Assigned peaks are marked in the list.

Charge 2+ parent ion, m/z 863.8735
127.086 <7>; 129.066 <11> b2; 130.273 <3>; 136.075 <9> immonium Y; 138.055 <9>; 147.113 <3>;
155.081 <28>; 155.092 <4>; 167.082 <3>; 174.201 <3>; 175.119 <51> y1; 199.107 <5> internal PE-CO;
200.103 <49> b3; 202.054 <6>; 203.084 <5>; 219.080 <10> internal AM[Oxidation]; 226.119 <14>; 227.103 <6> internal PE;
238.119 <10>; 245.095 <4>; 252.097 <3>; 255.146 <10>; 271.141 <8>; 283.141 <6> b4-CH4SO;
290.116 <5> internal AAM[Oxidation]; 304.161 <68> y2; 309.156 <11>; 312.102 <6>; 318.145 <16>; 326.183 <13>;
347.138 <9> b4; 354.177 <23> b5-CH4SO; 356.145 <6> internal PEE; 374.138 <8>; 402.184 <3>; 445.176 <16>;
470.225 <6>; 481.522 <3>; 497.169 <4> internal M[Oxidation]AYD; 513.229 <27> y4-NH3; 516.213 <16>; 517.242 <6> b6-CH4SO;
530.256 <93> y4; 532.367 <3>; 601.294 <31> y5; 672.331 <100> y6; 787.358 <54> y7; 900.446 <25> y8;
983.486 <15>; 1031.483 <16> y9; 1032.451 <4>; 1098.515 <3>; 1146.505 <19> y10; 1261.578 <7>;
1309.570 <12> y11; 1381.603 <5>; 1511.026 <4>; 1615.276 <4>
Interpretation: GAAM[Oxidation]AYDMIDAAPEER
Posterior probability: 0.99
Not ruled out: none
Modified residues: oxidation on M4
Formula: C71H111N19O27S2
Theoretical neutral mass: 1725.7338 Da
Precursor mass error: -0.8 ppm
Explained intensity: 71%
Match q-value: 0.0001
Protein match: Elongation factor Tu (tuf, A0A0B6AH72)
Protein positions: 43-58
Order not fixed by the main ion series: G1-A2, P13-E14

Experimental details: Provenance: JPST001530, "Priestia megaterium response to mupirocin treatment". The sample is from Priestia megaterium NBRC 15308 = ATCC 14581. Sample details: strain: NBRC 15308 (ATCC 14581). Proteolysis was carried out with trypsin. MS/MS acquired on Q Exactive.